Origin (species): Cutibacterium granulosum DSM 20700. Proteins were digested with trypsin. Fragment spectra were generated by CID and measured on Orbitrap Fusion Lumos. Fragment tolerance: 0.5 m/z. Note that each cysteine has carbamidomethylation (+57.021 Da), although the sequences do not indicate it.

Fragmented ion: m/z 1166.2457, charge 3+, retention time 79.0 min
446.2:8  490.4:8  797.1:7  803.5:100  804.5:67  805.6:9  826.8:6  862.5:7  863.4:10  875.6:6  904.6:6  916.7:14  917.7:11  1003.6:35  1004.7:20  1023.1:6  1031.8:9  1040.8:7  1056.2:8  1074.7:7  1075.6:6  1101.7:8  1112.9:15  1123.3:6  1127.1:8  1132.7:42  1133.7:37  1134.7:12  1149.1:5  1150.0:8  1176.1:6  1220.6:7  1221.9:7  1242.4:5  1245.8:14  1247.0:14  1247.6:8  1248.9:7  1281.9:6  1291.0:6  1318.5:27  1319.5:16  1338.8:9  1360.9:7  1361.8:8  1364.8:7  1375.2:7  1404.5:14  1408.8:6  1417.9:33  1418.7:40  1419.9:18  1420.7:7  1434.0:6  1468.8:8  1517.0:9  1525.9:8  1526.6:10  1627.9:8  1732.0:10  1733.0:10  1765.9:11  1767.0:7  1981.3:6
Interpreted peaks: 446.2 y4, 803.5 y7, 804.5 y7 M+1, 863.4 b8, 916.7 y8, 1003.6 y9, 1004.7 y9 M+1, 1031.8 b20-H2O++, 1040.8 b20++, 1056.2 y20++, 1112.9 y21++, 1132.7 y10, 1133.7 y10 M+1, 1245.8 y11, 1247.0 y11 M+1, 1247.6 b24++, 1338.8 b26-H2O++, 1360.9 y12, 1375.2 y26++, 1417.9 y13, 1517.0 y14, 1525.9 y29++, 1526.6 b29++, 1732.0 y17, 1733.0 y17 M+1, 1765.9 b16, 1767.0 b16 M+1
Hits:
  MLAMDEGN(+0.98)PDVVIHEIGGTVGDIESLPFLEAAR: 50%
  MLAMDEGNPDVVIHEIGGTVGDIESLPFLEAAR at M+1: 15%
The 1 Da shift has two readings: isotope or deamidation.
Precursor neutral mass: 3495.715 Da